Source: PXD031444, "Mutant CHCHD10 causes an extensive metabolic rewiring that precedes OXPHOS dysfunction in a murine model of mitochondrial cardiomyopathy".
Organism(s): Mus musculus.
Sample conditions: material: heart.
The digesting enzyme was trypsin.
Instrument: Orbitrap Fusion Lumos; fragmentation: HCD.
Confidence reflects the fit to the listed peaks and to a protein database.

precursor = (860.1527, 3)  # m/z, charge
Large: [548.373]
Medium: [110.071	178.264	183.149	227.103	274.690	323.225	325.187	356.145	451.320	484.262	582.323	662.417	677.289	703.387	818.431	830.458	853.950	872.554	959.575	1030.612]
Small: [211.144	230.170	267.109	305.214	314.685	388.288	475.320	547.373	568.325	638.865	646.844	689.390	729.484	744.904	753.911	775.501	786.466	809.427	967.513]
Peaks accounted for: 548.373 [y2]; 110.071 [imm H]; 872.554 [y5]; 451.320 [y1]; 662.417 [y3]; 818.431 [b12++]; 356.145 [PEE internal]; 484.262 [b6++]; 853.950 [b13++]; 703.387 [b10++]; 183.149 [PL-CO internal]; 830.458 [b5]; 325.187 [PLN internal]; 274.690 [y2++]; 227.103 [PE internal]; 305.214 [tag ion]; 211.144 [PL internal]; 809.427 [b12-H2O++]; 967.513 [b6]; 775.501 [y4]; 475.320 [b2]; 646.844 [b9++]; 753.911 [b11++]; 267.109 [EH internal]; 744.904 [b11-H2O++]
Best match: [TMTpro]-VAPEEHPDLLTEAPLNPK[TMTpro]
ID confidence: favoured, 75%
Neutral mass: 2577.436 Da